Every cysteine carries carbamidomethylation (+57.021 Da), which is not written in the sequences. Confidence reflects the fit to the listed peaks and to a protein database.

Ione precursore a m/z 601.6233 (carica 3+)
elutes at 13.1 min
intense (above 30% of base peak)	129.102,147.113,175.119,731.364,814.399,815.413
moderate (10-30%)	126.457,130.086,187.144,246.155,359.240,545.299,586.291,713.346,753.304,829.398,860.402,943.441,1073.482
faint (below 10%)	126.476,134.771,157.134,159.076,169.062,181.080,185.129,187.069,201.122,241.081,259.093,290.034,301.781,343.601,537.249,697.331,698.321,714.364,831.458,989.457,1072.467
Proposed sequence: GKREDLDEEEGGELAR
P(correct): 0.99
Molecular formula: C72H119N23O31 | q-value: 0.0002 | Protein: HIT domain-containing protein (SMACR_01091, A0A8S8ZLZ9)
Peak annotations:
157.134,internal LA-28
159.076,internal EG-28
175.119,y1
185.129,internal LA
187.069,internal EG
241.081,internal EE-18
246.155,y2
259.093,internal EE
359.240,y3
545.299,y5
586.291,b5
713.346,y7-18
731.364,y7
814.399,b7
860.402,y8
943.441,b8
989.457,y9
1072.467,b9

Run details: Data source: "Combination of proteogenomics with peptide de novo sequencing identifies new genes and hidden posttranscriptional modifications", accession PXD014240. Source species: Sordaria macrospora. Experimental condition: strain: R19027 (wild type); genotype: wild type; genome: PRJNA391581; material: mycelium; time: 7 days; medium: BMM liquid medium; method: trypsin digestion, pH 8. The peptides come from proteins digested with trypsin.